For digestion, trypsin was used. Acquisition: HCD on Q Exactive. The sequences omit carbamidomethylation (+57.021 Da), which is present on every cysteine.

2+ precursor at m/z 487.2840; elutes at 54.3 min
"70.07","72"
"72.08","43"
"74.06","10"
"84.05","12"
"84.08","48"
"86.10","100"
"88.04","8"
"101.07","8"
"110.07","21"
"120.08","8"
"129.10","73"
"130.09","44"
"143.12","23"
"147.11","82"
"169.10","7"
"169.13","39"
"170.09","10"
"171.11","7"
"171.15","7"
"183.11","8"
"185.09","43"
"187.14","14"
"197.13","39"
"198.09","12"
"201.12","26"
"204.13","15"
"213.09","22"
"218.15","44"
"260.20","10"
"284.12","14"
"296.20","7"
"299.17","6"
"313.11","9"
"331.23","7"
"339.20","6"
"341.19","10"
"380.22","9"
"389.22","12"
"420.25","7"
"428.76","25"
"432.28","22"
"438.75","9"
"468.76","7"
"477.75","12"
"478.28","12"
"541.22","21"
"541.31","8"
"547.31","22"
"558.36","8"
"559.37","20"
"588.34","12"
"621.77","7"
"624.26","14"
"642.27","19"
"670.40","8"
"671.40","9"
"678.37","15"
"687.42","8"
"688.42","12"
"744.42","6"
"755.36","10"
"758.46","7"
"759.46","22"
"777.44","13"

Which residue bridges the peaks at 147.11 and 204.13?
A gap of 57.02 fits glycine (G), residue mass 57.02.

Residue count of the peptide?
It has 9 residues.

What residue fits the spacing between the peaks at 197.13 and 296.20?
The gap comes to 99.07. The residue that fits is valine (V), residue mass 99.07.

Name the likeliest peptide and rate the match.
PVVHTVHGK - 99%

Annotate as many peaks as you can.
70.07 imm. P, 72.08 imm. V, 74.06 imm. T, 84.08 imm. K-NH3, 110.07 imm. H, 129.10 y1-H2O, 130.09 y1-NH3, 147.11 y1, 169.13 a2, 197.13 b2, 204.13 y2, 296.20 b3, 341.19 y3, 380.22 y7-H2O(2+), 389.22 y7(2+), 438.75 y8(2+), 478.28 precursor-H2O(2+), 541.31 y5, 678.37 y6, 777.44 y7

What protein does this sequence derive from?
Liver carboxylesterase 1 (Ces1, Q8VCC2), residues 24 to 32.

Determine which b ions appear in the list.
b2 and b3.